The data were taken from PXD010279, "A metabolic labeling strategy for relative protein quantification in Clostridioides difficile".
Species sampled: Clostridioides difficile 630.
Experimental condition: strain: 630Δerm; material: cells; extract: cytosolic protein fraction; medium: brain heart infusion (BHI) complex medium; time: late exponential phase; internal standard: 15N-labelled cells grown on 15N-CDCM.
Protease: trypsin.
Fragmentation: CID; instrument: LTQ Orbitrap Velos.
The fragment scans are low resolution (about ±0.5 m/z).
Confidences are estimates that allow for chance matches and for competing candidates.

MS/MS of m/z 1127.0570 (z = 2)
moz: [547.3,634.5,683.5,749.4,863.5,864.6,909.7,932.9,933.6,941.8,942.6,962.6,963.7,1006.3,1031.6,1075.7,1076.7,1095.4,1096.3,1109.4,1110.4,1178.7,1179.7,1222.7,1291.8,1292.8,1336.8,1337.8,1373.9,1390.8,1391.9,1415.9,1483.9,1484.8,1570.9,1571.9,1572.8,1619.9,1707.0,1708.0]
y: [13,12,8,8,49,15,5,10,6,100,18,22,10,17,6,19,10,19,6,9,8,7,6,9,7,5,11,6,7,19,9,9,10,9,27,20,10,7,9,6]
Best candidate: IEEPTLSM(ox)NFLVNDSPFVGK
Certainty: high
Modified residues: oxidation on M8
Error: -1.8 ppm
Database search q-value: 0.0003
Protein: Large ribosomal subunit assembly factor BipA (bipA, Q185Q6)
Location: 304-323
Precursor neutral mass: 2252.099 Da
Fragment matches:
m/z 941.8: y17 2+
m/z 863.5: y8
m/z 1570.9: y14
m/z 962.6: y9
m/z 1571.9: y14 iso1
m/z 1075.7: y10
m/z 1390.8: b12
m/z 1006.3: y18 2+
m/z 864.6: y8 iso1
m/z 547.3: y5
m/z 634.5: y6
m/z 1336.8: y12
m/z 1483.9: y13
m/z 1076.7: y10 iso1
m/z 963.7: y9 iso1
m/z 1707.0: b15
m/z 1391.9: b12 iso1
m/z 1484.8: y13 iso1
m/z 1222.7: y11
m/z 749.4: y7
m/z 683.5: b6
m/z 1619.9: b14
m/z 1373.9: b12-NH3
m/z 1178.7: b10
m/z 1291.8: b11
m/z 1337.8: y12 iso1
m/z 1179.7: b10 iso1
m/z 1031.6: b9
m/z 1708.0: b15 iso1
m/z 1292.8: b11 iso1